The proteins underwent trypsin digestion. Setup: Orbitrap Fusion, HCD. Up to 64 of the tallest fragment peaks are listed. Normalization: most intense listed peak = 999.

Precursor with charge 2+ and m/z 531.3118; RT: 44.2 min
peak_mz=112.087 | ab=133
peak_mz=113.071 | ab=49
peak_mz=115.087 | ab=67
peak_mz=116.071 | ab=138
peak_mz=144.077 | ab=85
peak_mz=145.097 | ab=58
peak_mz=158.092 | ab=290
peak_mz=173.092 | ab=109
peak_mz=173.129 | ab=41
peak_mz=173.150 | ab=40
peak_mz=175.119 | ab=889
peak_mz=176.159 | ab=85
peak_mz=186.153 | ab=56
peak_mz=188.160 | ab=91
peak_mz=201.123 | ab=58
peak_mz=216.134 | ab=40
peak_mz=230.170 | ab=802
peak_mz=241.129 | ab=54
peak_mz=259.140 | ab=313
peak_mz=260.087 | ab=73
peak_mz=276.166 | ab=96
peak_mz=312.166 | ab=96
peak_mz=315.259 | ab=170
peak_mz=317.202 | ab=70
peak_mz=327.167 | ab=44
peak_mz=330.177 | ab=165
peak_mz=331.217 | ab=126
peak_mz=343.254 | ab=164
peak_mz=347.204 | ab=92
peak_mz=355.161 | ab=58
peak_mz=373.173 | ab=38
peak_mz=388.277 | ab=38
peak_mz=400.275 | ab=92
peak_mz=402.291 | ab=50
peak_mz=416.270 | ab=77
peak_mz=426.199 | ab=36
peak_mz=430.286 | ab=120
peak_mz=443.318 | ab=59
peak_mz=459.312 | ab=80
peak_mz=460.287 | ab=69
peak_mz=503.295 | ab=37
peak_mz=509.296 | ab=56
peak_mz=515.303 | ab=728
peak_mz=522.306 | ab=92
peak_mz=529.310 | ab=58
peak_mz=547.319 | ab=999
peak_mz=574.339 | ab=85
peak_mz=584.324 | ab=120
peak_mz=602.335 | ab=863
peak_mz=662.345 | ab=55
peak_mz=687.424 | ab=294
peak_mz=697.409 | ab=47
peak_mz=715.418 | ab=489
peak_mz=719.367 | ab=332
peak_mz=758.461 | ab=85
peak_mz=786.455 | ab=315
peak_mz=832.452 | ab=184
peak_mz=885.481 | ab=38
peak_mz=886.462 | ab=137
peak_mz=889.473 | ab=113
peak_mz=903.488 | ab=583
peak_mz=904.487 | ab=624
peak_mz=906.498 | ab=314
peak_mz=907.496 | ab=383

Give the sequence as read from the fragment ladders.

Precursor: m/z 531.3118; charge: 2+; neutral mass: 1060.609 Da.

Starting from water plus a proton (19.018), the y series reads from the C-terminus:
y1 175.119: +156.101 = R
y2 276.166: +101.047 = T
y3 347.204: +71.038 = A
y4 460.287: +113.083 = L/I
y5 547.319: +87.032 = S
y6 662.345: +115.026 = D
y7 719.367: +57.022 = G
Remainder from the last y ion to MH+: 342.25 = L/I with the terminal +229.16

Reading the b ions from the N-terminus, with a proton (1.007) as the start:
b1 343.254: +342.247 = L/I with the terminal +229.16
b2 400.275: +57.021 = G
b3 515.303: +115.028 = D
b4 602.335: +87.032 = S
b5 715.418: +113.083 = L/I
b6 786.455: +71.037 = A
Difference between MH+ less water and the last b ion: 257.15 = a gap consistent with R + T

The matched sequence, (+229.16)-LGDSIATR, has a theoretical mass of 1060.608 Da. Caveat: nothing in these steps tells L from I.

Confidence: 99%
Explained peaks:
immonium R-17 112.087
int(AT-28) 145.097
y1-17 158.092
int(AT) 173.092
int(SI-28) 173.129
y1 175.119
int(SI) 201.123
tag ion 230.170
y2-17 259.140
int(GDS) 260.087
y2 276.166
a1 315.259
y3-17 330.177
b1 343.254
y3 347.204
int(GDSI) 373.173
b2 400.275
y4 460.287
b3 515.303
precursor-18^2+ 522.306
y5-18 529.310
y5 547.319
a4 574.339
b4-18 584.324
b4 602.335
y6 662.345
a5 687.424
b5-18 697.409
b5 715.418
y7 719.367
a6 758.461
b6 786.455